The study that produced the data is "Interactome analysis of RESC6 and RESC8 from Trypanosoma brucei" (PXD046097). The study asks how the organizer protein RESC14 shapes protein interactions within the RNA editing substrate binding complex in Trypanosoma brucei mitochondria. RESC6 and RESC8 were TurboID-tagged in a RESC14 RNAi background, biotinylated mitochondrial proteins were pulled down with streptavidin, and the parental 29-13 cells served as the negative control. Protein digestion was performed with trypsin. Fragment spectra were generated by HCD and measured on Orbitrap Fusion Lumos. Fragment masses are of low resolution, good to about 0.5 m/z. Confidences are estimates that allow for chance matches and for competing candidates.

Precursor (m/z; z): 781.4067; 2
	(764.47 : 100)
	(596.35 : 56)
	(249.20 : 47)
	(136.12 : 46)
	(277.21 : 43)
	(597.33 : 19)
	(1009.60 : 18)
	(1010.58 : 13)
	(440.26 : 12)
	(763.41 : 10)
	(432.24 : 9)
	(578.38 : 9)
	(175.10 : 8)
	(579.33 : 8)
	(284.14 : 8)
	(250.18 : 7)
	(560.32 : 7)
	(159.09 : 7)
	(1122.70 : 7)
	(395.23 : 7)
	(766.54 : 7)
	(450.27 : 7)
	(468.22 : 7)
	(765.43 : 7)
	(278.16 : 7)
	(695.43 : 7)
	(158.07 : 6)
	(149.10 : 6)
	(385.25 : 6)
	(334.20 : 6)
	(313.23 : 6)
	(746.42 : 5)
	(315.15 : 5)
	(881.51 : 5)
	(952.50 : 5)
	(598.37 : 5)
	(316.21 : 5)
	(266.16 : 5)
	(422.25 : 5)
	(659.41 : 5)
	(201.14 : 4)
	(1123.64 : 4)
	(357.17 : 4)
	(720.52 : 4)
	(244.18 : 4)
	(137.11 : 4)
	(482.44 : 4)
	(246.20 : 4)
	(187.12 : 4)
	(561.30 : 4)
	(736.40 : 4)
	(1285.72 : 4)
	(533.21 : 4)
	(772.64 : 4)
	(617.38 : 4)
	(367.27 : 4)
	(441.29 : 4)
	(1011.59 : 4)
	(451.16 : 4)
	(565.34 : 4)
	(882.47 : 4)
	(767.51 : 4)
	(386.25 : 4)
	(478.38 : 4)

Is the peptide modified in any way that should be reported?
None to report.

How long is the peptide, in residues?
It contains 14 residues.

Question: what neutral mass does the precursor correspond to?
From (m/z − 1.00728) × 2 we get 1560.799 Da.

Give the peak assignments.
249.20: a2; 266.16: y2-H2O; 277.21: b2; 284.14: y2; 367.27: y3-H2O; 385.25: y3; 422.25: b3-H2O; 432.24: y8-H2O 2+; 440.26: b3; 578.38: y5-H2O; 596.35: y5; 597.33: y5 M+1; 695.43: y6; 766.54: y7; 767.51: y7 M+1; 881.51: y8; 882.47: y8 M+1; 952.50: y9; 1009.60: y10; 1010.58: y10 M+1; 1122.70: y11; 1123.64: y11 M+1; 1285.72: y12

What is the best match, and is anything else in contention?
#1 YLYLGADAVPNTHK: 99%

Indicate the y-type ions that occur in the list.
y2, y3, y5, y6, y7, y8, y9, y10, y11 and y12.

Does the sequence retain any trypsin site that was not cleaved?
No missed sites.